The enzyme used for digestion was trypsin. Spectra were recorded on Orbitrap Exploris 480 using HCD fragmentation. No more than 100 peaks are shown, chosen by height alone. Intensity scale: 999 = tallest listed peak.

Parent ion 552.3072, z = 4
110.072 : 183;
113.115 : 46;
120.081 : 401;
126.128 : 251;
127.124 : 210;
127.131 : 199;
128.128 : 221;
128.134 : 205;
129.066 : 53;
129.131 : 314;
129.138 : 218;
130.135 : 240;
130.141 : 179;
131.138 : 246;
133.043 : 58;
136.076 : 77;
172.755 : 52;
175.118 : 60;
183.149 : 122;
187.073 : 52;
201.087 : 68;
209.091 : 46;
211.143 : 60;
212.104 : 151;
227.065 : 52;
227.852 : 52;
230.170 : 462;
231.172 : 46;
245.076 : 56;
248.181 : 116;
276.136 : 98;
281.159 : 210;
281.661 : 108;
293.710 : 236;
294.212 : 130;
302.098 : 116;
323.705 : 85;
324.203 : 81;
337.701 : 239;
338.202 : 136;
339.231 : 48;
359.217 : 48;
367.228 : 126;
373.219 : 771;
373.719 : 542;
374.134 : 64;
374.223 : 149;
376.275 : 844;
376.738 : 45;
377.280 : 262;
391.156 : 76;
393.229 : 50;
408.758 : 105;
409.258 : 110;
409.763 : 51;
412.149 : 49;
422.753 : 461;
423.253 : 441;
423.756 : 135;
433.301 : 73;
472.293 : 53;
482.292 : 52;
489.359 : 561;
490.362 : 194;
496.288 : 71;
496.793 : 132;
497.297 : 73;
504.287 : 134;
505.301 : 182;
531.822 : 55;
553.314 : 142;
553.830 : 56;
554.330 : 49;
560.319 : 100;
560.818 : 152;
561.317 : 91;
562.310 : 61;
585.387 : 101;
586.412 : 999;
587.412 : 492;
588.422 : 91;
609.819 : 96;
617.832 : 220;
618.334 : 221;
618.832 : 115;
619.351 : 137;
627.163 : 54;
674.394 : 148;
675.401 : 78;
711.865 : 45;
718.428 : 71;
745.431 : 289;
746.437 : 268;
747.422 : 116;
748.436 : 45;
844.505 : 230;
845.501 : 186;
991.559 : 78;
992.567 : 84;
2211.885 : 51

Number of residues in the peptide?
16 residues long.

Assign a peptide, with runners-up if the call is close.
(tmt)-HHGLAVFQDEGAEPLK(tmt) [near certain]

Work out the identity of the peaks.
110.072 [H immonium]; 120.081 [F immonium]; 126.128 [reporter]; 127.124 [reporter]; 127.131 [reporter]; 128.128 [reporter]; 128.134 [reporter]; 129.066 [internal GA]; 129.131 [reporter]; 129.138 [reporter]; 130.135 [reporter]; 130.141 [reporter]; 131.138 [reporter]; 183.149 [internal PL-CO]; 187.073 [internal EG]; 201.087 [internal AE]; 211.143 [internal PL]; 227.065 [internal DE-H2O]; 230.170 [tag ion]; 231.172 [tag ion iso1]; 245.076 [internal DE]; 276.136 [internal FQ]; 281.159 [b3++]; 281.661 [b3++ iso1]; 293.710 [y3++]; 294.212 [y3++ iso1]; 302.098 [internal DEG]; 337.701 [b4++]; 338.202 [b4++ iso1]; 339.231 [a1+]; 367.228 [b1+]; 373.219 [b5++]; 373.719 [b5++ iso1]; 374.223 [b5++ iso2]; 376.275 [y1+]; 377.280 [y1+ iso1]; 422.753 [b6++]; 423.253 [b6++ iso1]; 423.756 [b6++ iso2]; 489.359 [y2+]; 490.362 [y2+ iso1]; 496.288 [b7++]; 504.287 [b2+]; 560.319 [b8++]; 586.412 [y3+]; 587.412 [y3+ iso1]; 617.832 [b9++]; 618.334 [b9++ iso1]; 618.832 [b9++ iso2]; 674.394 [b4+]; 675.401 [b4+ iso1]; 745.431 [b5+]; 746.437 [b5+ iso1]; 844.505 [b6+]; 845.501 [b6+ iso1]; 991.559 [b7+]; 992.567 [b7+ iso1]

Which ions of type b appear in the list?
b1, b2, b3, b4, b5, b6, b7, b8 and b9.

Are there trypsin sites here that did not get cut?
None.